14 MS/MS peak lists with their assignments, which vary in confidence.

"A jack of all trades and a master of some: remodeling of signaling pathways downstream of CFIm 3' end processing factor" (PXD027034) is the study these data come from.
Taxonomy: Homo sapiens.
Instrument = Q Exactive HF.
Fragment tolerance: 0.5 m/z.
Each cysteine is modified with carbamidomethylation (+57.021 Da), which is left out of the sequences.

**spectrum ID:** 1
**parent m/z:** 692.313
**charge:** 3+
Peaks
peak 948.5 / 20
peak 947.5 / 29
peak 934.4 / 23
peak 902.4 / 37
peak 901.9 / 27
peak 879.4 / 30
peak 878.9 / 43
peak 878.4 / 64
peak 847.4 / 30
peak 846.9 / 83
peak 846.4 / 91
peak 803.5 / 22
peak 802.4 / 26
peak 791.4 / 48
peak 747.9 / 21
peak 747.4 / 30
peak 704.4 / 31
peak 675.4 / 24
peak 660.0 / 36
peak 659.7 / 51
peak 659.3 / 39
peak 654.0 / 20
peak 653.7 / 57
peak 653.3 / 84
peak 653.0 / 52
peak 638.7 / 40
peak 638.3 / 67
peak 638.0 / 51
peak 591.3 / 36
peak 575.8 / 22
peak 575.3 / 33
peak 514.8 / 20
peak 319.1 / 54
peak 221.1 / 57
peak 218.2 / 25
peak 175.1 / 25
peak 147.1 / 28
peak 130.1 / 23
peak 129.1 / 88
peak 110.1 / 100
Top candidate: unidentified

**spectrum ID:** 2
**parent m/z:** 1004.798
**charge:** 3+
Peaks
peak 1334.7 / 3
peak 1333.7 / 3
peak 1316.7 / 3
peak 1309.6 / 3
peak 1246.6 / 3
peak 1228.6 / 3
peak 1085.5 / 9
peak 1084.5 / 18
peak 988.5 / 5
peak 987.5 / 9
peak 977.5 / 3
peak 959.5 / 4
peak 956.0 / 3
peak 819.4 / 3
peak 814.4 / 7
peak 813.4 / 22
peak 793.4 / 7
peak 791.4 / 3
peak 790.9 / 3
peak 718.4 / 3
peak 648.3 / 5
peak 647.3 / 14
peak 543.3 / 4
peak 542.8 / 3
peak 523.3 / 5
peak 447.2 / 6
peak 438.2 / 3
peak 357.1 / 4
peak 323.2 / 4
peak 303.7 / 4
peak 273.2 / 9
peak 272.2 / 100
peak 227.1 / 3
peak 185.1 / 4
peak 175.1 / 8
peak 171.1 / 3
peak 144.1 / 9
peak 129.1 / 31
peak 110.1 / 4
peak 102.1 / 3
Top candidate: no reliable match

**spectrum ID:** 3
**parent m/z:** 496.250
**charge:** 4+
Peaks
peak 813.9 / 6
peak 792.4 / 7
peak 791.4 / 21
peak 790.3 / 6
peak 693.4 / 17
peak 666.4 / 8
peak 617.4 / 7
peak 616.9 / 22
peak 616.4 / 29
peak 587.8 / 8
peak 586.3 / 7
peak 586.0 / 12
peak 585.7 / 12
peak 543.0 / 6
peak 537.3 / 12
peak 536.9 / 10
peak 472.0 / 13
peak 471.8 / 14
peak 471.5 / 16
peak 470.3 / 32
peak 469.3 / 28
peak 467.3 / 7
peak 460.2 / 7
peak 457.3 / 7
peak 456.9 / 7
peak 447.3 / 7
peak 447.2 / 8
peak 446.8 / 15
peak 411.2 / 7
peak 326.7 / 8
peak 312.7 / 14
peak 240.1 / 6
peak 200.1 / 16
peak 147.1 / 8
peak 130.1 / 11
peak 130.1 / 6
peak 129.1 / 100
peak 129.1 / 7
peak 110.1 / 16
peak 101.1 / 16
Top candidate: unassigned

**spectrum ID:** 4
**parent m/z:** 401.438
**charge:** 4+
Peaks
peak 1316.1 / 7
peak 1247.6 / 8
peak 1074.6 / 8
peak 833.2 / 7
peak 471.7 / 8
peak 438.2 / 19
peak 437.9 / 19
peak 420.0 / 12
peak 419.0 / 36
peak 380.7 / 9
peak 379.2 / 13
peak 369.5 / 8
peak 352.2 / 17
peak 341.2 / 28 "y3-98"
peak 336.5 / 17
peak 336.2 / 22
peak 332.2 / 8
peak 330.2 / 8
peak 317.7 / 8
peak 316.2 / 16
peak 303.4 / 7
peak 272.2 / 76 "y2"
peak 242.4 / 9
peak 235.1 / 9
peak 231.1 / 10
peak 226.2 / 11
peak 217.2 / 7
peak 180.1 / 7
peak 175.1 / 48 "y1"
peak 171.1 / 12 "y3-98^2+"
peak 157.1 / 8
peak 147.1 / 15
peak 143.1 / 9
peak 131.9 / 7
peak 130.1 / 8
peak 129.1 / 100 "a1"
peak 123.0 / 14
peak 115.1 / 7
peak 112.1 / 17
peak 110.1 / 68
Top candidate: [Acetyl]-NVRS[Phospho]VRSSRS[Phospho]PR 0.35 or [Acetyl]-NVRS[Phospho]VRS[Phospho]SRSPR 0.30 or [Acetyl]-NVRSVRSS[Phospho]RS[Phospho]PR 0.25

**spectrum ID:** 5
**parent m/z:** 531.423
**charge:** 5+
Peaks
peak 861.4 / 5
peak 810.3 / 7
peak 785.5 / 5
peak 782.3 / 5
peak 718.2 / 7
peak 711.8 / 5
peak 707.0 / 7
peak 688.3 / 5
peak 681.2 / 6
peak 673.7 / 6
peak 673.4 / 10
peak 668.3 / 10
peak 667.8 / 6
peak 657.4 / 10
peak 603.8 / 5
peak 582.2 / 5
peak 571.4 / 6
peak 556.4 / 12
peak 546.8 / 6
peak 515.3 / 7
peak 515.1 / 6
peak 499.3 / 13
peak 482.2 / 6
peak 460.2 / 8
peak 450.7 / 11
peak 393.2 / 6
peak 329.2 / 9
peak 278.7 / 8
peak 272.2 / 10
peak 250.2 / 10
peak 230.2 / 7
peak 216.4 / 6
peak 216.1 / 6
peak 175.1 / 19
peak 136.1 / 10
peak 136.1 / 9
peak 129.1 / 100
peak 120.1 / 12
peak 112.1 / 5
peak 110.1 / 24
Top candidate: none found

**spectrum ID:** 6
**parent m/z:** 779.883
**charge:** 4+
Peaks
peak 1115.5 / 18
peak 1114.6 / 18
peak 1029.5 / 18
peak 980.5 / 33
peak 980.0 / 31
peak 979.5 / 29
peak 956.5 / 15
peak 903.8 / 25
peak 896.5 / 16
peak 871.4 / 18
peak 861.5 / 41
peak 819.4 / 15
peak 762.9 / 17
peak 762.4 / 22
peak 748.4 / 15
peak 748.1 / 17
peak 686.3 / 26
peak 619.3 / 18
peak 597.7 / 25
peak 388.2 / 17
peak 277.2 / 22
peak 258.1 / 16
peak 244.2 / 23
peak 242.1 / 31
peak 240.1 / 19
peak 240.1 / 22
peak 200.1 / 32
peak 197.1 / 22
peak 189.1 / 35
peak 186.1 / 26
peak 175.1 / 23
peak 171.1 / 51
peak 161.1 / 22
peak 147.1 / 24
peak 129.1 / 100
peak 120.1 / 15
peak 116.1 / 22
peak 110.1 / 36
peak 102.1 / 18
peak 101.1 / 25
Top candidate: no peptide assigned

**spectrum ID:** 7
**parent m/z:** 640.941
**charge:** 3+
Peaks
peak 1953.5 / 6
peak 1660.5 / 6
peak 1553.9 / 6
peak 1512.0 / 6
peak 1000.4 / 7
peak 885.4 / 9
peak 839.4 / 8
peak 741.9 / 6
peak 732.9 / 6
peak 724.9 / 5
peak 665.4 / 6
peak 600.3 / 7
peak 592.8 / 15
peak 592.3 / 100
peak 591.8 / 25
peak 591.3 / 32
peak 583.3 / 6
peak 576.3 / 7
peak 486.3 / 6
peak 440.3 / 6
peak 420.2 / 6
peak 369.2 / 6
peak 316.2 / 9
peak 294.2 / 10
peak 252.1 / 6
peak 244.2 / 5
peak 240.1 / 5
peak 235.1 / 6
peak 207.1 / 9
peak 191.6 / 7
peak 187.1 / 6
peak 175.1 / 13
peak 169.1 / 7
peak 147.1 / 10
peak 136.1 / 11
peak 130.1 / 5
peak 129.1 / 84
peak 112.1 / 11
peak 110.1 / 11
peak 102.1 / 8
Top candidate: none found

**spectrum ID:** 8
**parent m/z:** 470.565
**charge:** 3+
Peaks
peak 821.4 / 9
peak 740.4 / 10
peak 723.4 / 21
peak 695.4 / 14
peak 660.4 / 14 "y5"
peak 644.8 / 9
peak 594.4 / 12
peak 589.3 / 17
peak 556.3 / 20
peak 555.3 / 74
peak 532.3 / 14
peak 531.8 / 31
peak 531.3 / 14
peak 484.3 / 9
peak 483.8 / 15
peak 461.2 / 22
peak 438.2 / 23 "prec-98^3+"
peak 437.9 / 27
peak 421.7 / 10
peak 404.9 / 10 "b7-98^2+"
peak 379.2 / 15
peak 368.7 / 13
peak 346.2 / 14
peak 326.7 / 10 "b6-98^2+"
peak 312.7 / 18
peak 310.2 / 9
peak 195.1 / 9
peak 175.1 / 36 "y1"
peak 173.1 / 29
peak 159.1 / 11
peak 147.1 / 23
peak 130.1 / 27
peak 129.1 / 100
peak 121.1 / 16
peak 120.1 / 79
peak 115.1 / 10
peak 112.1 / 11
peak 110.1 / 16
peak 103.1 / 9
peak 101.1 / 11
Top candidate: VKPEES[Phospho]RDITR 0.75 or VKPEESRDIT[Phospho]R 0.15

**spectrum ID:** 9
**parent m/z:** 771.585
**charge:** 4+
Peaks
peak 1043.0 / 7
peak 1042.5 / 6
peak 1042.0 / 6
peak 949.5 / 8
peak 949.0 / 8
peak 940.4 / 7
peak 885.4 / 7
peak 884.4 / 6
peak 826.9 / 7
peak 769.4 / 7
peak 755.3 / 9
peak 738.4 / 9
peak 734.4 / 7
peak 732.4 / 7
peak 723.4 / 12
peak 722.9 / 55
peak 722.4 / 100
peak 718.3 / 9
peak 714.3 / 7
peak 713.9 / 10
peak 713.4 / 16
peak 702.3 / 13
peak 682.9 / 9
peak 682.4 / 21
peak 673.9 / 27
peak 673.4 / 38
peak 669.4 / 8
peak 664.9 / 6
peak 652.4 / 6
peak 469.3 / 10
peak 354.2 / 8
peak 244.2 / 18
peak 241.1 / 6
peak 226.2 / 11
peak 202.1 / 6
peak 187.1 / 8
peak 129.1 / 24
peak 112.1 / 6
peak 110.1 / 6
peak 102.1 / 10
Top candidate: no peptide assigned

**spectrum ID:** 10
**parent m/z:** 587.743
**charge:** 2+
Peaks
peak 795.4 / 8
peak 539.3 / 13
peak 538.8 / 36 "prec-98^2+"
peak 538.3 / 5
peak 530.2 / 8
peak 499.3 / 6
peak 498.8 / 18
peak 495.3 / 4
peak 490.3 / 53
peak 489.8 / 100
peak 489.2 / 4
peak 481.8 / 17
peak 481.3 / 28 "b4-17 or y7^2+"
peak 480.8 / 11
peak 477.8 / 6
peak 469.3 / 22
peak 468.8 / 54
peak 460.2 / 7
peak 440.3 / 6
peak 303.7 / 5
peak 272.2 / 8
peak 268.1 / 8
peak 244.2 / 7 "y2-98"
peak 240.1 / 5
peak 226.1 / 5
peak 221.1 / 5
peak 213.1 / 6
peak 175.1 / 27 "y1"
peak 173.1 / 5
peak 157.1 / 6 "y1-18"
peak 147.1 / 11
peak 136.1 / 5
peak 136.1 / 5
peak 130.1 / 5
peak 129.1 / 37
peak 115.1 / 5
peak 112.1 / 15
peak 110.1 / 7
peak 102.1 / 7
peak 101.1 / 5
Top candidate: NVRQT[Phospho]GPS[Phospho]R 0.99
PTMs: phosphorylation on T5 and phosphorylation on S8
Bonds covered: 1 of 8

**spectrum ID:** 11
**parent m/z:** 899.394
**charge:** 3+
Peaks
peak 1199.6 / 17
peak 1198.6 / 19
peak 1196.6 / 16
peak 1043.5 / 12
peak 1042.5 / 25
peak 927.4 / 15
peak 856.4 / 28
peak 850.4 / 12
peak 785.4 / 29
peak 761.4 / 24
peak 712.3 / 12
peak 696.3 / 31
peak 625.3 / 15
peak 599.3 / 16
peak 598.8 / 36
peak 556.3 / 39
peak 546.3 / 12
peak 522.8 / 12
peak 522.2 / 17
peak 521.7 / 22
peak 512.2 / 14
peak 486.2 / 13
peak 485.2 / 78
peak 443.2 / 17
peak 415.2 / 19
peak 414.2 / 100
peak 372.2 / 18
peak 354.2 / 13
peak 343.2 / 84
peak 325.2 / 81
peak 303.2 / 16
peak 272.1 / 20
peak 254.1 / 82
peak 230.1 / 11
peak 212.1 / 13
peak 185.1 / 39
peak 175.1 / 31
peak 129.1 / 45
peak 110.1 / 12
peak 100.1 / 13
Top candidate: no confident match

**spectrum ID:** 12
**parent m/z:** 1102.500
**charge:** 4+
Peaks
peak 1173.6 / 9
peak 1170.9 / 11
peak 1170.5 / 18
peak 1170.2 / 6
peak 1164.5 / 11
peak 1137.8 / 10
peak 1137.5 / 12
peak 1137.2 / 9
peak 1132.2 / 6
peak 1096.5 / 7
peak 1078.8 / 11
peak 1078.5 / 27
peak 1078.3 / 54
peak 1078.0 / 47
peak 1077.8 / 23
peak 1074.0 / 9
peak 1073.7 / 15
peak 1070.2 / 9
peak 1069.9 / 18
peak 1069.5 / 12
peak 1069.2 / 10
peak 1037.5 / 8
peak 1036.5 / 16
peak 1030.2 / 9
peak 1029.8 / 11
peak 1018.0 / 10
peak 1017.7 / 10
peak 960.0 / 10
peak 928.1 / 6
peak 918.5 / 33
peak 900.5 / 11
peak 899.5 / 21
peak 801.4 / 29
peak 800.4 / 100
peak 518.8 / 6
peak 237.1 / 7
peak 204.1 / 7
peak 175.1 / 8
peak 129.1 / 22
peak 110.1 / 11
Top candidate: none found

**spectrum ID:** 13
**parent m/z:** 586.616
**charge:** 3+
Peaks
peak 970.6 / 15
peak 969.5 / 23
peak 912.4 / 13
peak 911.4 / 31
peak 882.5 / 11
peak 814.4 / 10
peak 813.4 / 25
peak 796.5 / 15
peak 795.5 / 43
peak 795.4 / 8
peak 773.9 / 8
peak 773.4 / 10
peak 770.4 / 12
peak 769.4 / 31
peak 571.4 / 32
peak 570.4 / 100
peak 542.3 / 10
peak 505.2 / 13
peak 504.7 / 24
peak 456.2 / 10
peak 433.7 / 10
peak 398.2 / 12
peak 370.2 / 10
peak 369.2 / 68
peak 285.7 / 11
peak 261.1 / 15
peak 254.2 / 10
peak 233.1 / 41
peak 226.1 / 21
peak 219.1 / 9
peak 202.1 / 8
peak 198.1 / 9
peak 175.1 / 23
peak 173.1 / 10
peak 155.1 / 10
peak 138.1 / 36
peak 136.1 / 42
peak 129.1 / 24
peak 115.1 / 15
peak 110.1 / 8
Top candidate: not identified

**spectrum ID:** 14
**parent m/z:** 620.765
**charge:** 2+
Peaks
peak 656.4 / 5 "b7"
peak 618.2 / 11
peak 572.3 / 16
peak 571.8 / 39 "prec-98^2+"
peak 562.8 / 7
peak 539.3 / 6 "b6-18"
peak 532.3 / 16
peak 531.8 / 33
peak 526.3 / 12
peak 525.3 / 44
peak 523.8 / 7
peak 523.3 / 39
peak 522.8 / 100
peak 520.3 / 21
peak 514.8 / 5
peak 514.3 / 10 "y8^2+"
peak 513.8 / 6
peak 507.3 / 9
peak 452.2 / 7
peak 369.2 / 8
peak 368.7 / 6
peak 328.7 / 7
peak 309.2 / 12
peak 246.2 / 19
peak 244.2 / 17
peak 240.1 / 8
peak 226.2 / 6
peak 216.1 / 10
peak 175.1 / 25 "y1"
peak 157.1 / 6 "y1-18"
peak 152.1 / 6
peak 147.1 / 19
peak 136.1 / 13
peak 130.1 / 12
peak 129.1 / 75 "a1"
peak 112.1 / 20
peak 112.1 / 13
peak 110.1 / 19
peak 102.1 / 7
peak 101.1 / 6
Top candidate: RGTKGGVS[Phospho]Y[Phospho]R 0.50 or RGT[Phospho]KGGVS[Phospho]YR 0.35 or none of these 0.15